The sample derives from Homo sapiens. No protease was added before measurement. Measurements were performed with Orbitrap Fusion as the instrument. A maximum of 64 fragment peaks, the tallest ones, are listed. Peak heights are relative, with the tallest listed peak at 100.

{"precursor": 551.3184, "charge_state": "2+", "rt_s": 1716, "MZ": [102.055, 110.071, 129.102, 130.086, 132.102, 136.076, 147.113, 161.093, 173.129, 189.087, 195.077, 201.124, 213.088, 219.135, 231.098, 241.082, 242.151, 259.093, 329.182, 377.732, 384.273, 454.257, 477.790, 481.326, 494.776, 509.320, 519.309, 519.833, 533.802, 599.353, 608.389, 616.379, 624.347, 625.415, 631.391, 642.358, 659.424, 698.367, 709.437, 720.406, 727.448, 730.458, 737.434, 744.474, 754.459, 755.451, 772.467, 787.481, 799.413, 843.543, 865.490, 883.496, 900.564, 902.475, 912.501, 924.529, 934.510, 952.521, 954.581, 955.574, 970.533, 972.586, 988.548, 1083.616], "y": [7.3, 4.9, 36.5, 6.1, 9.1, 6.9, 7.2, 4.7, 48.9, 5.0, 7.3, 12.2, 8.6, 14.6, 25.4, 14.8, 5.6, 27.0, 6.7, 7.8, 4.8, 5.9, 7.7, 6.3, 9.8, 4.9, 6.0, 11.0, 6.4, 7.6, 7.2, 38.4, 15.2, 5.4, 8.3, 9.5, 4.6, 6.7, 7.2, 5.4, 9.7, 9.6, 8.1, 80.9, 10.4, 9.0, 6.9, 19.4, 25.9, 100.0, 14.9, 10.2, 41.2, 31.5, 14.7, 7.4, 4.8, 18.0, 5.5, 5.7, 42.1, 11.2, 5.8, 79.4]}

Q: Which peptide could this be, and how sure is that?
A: EEVKRIQSI 99%

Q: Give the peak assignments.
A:
102.055 a1
132.102 y1
201.124 y2-H2O
219.135 y2
231.098 a2
241.082 b2-H2O
242.151 int IQ
259.093 b2
329.182 y3-H2O
384.273 int VKR
477.790 y8-H2O++
599.353 y5-NH3
616.379 y5
624.347 b5-H2O
642.358 b5
727.448 y6-NH3
737.434 b6-H2O
744.474 y6
843.543 y7
865.490 b7-H2O
883.496 b7
952.521 b8-H2O
954.581 y8-H2O
970.533 b8
972.586 y8

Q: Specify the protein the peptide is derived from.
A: 26S proteasome regulatory subunit 6B (PSMC4, P43686), residues 77 to 85.